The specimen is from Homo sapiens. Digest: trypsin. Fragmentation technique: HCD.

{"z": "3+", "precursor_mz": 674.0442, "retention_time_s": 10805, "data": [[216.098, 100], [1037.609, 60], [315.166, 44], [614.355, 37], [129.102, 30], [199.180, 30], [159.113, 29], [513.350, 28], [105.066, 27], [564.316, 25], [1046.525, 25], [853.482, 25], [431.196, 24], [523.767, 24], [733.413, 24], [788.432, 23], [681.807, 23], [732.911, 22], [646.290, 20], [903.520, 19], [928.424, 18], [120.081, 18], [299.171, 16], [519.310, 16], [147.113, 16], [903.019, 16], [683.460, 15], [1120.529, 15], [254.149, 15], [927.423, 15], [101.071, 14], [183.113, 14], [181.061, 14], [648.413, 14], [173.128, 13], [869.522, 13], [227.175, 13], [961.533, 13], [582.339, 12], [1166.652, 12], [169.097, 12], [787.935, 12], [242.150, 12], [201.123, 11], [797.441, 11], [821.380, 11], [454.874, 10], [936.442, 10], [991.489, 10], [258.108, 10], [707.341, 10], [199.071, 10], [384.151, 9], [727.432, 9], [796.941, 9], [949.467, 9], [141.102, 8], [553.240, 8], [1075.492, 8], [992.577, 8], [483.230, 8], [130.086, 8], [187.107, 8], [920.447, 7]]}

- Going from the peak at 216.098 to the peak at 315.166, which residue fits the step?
  Spacing 99.068 -> valine (V), residue mass 99.068.

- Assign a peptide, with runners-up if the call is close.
  SQVLQGLQEPAGEGLPLRK, probability 0.99

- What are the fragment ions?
  m/z 147.113: y1
m/z 513.350: y4
m/z 683.460: y6
m/z 869.522: y8
m/z 1037.609: y10
m/z 519.310: y10(2+)
m/z 1166.652: y11
m/z 732.911: y14(2+)
m/z 796.941: y15(2+)
m/z 853.482: y16(2+)
m/z 903.019: y17(2+)
m/z 216.098: b2
m/z 315.166: b3
m/z 129.102: y1-H2O
m/z 130.086: y1-NH3
m/z 787.935: y15-H2O(2+)
m/z 788.432: y15-NH3(2+)
m/z 199.071: b2-NH3
m/z 258.108: AGE internal
m/z 299.171: LQG internal
m/z 101.071: Q immonium
m/z 733.413: y14(2+) iso1
m/z 797.441: y15(2+) iso1
m/z 903.520: y17(2+) iso1

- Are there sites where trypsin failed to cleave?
  It contains 1, located after R18.

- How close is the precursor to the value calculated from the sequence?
  m/z (calc) = 674.0444; error = -0.3 ppm.

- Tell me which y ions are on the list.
  y1, y4, y6, y8, y10, y11, y14, y15, y16 and y17.

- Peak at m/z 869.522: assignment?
  The peak at m/z 869.522 comes from y8, that is, the last 8 residues (GEGLPLRK), charge 1+.